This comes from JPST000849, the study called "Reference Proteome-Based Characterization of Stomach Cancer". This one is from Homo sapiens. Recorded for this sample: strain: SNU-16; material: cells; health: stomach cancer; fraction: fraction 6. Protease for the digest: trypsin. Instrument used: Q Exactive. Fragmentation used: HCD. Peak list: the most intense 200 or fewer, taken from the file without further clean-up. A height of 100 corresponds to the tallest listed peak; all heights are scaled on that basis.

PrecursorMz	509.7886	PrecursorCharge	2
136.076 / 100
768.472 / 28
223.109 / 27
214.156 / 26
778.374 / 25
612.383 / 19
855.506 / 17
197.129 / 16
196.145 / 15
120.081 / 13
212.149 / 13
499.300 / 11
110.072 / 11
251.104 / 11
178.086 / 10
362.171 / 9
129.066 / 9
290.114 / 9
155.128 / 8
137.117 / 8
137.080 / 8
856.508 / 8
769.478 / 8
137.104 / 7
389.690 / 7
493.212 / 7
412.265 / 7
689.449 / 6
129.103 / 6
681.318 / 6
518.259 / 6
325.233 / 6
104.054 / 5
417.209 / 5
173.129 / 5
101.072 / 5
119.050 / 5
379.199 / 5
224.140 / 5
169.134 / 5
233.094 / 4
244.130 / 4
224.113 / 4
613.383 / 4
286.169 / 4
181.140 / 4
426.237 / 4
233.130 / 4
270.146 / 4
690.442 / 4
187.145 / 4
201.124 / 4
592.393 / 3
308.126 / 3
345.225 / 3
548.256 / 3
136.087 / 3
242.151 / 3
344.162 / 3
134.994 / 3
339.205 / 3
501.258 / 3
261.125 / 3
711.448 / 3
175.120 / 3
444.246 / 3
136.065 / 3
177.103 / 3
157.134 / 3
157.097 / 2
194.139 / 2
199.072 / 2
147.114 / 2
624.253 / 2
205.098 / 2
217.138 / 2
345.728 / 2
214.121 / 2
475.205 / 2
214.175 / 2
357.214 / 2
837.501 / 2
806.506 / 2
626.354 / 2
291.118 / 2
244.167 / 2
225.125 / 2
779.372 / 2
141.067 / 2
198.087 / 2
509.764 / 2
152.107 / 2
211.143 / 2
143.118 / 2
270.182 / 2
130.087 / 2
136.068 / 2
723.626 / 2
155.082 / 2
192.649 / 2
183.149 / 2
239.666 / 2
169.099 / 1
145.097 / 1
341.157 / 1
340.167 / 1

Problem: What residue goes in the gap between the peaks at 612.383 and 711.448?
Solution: Gap of 99.065 observed, consistent with residue mass 99.068 for valine (V).

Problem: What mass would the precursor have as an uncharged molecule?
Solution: With 1.00728 as the proton mass, (m/z − 1.00728) × 2 = 1017.563 Da.

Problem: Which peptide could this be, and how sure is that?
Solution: YSGVLSSIGK(+8)
ID confidence: 99%

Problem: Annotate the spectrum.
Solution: 136.08 imm. Y, 768.47 y8, 223.11 a2, 612.38 y6, 855.51 y9, 212.15 y2, 499.30 y5, 251.10 b2, 290.11 b3-H2O, 155.13 y1, 137.12 y1-H2O, 137.08 imm. Y isotope, 856.51 y9 isotope, 769.48 y8 isotope, 412.27 y4, 129.10 int(GV-CO), 325.23 y3, 173.13 int(LS-CO), 233.09 b2-H2O, 244.13 int(SGV), 224.11 a2 isotope, 613.38 y6 isotope, 201.12 int(LS), 308.13 b3, 711.45 y7, 157.10 int(GV), 194.14 y2-H2O, 357.21 int(SGVL), 837.50 y9-H2O, 291.12 b3-H2O isotope, 270.18 int(GVL)

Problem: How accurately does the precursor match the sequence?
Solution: The computed m/z is 509.7866; the error is therefore +4.0 ppm.

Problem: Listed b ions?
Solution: b2 and b3.

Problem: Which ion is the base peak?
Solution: m/z 136.076 represents imm. Y, namely the immonium ion of tyrosine.

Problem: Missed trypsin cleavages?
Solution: Count: 0.